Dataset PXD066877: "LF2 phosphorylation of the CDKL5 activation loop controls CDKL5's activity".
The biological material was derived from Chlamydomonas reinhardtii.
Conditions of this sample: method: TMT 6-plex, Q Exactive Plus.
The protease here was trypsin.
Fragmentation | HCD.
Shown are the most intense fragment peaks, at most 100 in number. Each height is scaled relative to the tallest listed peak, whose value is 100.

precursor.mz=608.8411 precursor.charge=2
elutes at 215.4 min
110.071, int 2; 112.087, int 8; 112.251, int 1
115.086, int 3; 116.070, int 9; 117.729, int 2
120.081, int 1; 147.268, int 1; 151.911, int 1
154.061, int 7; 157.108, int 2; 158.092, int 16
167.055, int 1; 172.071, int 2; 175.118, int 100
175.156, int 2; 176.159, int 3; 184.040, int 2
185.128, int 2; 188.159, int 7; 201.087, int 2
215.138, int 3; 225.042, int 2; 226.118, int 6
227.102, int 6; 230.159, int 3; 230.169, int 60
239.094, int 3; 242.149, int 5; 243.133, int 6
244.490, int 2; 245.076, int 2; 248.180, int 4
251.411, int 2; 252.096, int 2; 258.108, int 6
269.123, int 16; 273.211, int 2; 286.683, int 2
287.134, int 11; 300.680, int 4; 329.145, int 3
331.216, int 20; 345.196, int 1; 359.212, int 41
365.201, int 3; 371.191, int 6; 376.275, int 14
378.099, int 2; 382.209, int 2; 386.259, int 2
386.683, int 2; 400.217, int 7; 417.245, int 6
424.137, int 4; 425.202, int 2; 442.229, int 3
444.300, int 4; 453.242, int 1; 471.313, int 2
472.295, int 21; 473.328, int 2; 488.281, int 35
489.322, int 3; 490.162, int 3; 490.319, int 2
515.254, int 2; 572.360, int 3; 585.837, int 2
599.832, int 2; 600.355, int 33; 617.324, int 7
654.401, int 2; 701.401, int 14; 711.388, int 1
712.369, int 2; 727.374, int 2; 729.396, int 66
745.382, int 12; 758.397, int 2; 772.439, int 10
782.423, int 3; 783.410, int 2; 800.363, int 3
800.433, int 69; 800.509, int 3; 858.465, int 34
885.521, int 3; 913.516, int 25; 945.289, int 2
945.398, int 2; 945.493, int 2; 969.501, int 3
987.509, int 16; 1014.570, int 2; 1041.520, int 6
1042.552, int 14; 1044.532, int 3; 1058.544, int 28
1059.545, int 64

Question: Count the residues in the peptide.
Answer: 8 residues in total.

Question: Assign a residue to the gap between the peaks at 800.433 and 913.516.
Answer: Gap of 113.083 observed, consistent with residue mass 113.084 for leucine or isoleucine (L/I).

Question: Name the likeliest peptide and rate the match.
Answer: (tmt)-ELQEALER - 99%

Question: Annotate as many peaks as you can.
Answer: 175.118 y1, 417.245 y3, 488.281 y4, 617.324 y5, 745.382 y6, 858.465 y7, 359.212 b1, 472.295 b2, 600.355 b3, 729.396 b4, 800.433 b5, 913.516 b6, 1042.552 b7, 157.108 y1-H2O, 158.092 y1-NH3, 287.134 y2-NH3, 400.217 y3-NH3, 727.374 y6-H2O, 711.388 b4-H2O, 712.369 b4-NH3, 782.423 b5-H2O, 783.410 b5-NH3, 331.216 a1, 444.300 a2, 572.360 a3, 701.401 a4, 772.439 a5, 885.521 a6, 1014.570 a7, 599.832 parent-H2O(2+), 185.128 internal-AL, 201.087 internal-EA, 215.138 internal-LE-CO, 242.149 internal-LQ, 243.133 internal-LE, 258.108 internal-QE, 329.145 internal-QEA, 371.191 internal-LQE, 442.229 internal-LQEA, 112.087 R-NH3 immonium, 230.169 cleaved tag

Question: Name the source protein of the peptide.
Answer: Uncharacterized protein (CHLRE_12g522200v5, A0A2K3D479), residues 452 to 459.

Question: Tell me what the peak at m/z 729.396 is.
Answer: The ion b4 accounts for m/z 729.396: the first 4 residues (ELQE), charge 1+.

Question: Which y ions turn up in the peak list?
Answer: y1, y3, y4, y5, y6 and y7.

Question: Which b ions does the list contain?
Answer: b1, b2, b3, b4, b5, b6 and b7.